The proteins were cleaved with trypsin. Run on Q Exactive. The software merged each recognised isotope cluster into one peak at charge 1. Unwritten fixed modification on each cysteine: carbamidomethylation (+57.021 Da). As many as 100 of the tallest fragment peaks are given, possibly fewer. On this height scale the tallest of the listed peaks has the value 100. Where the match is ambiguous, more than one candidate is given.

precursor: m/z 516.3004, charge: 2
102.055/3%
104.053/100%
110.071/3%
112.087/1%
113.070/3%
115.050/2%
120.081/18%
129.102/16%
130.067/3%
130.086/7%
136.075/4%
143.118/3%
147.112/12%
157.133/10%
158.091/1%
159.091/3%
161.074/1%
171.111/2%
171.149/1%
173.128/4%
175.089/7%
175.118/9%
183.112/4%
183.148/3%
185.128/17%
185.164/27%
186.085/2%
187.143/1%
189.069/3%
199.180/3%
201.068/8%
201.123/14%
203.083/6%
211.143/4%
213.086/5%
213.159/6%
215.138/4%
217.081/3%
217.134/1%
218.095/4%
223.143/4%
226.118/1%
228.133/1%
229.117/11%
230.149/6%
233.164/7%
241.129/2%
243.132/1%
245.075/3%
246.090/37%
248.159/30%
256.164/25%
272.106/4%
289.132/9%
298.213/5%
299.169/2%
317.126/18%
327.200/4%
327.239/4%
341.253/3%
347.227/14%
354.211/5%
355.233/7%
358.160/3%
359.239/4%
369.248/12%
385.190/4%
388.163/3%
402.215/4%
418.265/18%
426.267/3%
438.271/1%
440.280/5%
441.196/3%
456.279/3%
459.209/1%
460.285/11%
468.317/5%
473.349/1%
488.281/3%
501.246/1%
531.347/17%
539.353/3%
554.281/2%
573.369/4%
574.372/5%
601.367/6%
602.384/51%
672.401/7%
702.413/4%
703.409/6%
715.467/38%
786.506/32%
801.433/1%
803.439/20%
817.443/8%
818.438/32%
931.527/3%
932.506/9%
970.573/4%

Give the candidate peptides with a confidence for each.
GGMALALAVTK (prob. 99%)

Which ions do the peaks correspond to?
147.11 = y1; 248.16 = y2; 347.23 = y3; 418.27 = y4; 531.35 = y5; 602.38 = y6; 715.47 = y7; 786.51 = y8; 115.05 = b2; 246.09 = b3; 317.13 = b4; 501.25 = b6; 129.10 = y1-H2O; 130.09 = y1-NH3; 230.15 = y2-H2O; 218.10 = a3; 289.13 = a4; 143.12 = int AV-CO; 157.13 = int AL-CO; 161.07 = int GM-CO; 171.11 = int AV; 173.13 = int VT-CO; 175.09 = int MA-CO; 183.11 = int VT-H2O; 185.13 = int AL; 189.07 = int GM; 201.12 = int VT; 203.08 = int MA; 256.16 = int ALA; 298.21 = int LAL; 355.23 = int ALAV; 369.25 = int ALAL; 104.05 = M immonium

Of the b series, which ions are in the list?
b2, b3, b4 and b6.